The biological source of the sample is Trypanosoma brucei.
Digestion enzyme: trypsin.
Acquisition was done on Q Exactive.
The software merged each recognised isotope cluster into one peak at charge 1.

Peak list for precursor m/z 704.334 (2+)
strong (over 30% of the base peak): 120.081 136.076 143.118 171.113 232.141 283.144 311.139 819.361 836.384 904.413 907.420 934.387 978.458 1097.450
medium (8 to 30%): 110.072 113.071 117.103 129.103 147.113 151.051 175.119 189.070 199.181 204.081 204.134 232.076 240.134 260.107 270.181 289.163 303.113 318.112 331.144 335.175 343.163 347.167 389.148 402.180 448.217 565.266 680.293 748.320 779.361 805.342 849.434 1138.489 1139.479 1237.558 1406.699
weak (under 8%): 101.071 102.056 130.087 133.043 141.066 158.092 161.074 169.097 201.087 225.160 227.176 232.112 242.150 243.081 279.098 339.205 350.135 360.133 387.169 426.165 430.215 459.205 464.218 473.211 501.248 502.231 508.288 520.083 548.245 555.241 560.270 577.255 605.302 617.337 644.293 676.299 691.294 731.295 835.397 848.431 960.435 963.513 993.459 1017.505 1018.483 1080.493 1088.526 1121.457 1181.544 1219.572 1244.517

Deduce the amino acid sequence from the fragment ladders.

The precursor's neutral mass is 1406.653 Da, given m/z 704.334 and charge 2+.

Stepping through the y ions from the C-terminus, beginning from water plus a proton (19.018):
y1 147.113: +128.095 = K
y2 204.134: +57.021 = G
y3 335.175: +131.041 = M
y4 464.218: +129.043 = E
y5 565.266: +101.048 = T
y6 680.293: +115.027 = D
y7 779.361: +99.068 = V
y8 836.384: +57.023 = G
y9 907.420: +71.036 = A
y10 978.458: +71.038 = A
y11 1138.489: +160.031 = C(+57.02)
y12 1237.558: +99.069 = V
Last y ion to MH+: 170.10 = a mass that would fit A + V, or G + L/I

b series, N-terminal residue first, counted from a proton (1.007):
b2 171.113: +170.106 = a mass that would fit A + V, or G + L/I
b3 270.181: +99.068 = V
b4 430.215: +160.034 = C(+57.02)
b5 501.248: +71.033 = A

Putting the steps together: {170.106}VC[Carbamidomethyl]AAGVDTEMGK. This is not a full sequence.

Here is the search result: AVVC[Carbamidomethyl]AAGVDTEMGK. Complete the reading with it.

AV weighs 170.106, for the gap of 170.106.
Total: 1406.653 Da calculated, 1406.653 Da from the precursor.

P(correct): 0.99
Ions assigned: 147.113 y1, 204.134 y2, 335.175 y3, 464.218 y4, 565.266 y5, 680.293 y6, 779.361 y7, 836.384 y8, 907.420 y9, 978.458 y10, 1138.489 y11, 1237.558 y12, 171.113 b2, 270.181 b3, 430.215 b4, 501.248 b5, 129.103 y1-18, 130.087 y1-17, 548.245 y5-17, 819.361 y8-17, 1121.457 y11-17, 143.118 a2, 303.113 internal-C[Carbamidomethyl]AA, 318.112 internal-EMG, 331.144 internal-VC[Carbamidomethyl]A, 343.163 internal-AGVD, 360.133 internal-C[Carbamidomethyl]AAG, 402.180 internal-VC[Carbamidomethyl]AA, 102.056 imm E, 133.043 imm C(cam)